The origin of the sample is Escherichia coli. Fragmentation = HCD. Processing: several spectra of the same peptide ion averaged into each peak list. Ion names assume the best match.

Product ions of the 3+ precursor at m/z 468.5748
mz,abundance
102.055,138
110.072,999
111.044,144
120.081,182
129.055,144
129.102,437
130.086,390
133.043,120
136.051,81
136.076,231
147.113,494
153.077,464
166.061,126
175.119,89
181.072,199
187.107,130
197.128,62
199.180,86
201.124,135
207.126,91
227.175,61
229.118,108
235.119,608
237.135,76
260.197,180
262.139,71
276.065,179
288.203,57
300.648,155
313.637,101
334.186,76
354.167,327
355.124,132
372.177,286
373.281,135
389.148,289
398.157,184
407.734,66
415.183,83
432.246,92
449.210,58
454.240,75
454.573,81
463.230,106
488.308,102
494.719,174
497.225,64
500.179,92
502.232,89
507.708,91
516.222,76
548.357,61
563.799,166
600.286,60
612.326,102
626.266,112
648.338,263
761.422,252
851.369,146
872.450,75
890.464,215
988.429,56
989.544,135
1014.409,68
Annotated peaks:
ion	m/z
Imm-E	102.055
Imm-H	110.072
y1-H2O	129.102
y1-NH3	130.086
Imm-C(cam)	133.043
y1	147.113
a1	153.077
b1	181.072
int LL-CO	199.180
int VE-CO	201.124
int PH-CO	207.126
int LL	227.175
int VE	229.118
int PH	235.119
int HV	237.135
y2	260.197
int C(+57.02)D	276.065
int PHV	334.186
y3	373.281
int LC(+57.02)D	389.148
b3	415.183
int PHVE	463.230
y4	488.308
int VELC(+57.02)	502.232
b8++	516.222
y9++	563.799
y10++	612.326
y5	648.338
y6	761.422
y7-H2O	872.450
y7	890.464
Possible sequences:
* (+43.01)-HPHVELC(+57.02)DLLK (99%)
PTMs: carbamylation on the N-terminus and carbamidomethylation on C7
Chemical formula: C61H98N18O18S
Intensity explained: 63%
Cleavages seen: 10 of 10
Protein: Putative RNA-binding protein YbcJ (ybcJ, P0AAS7)
Location: 9-19
Stretches of unproven order: none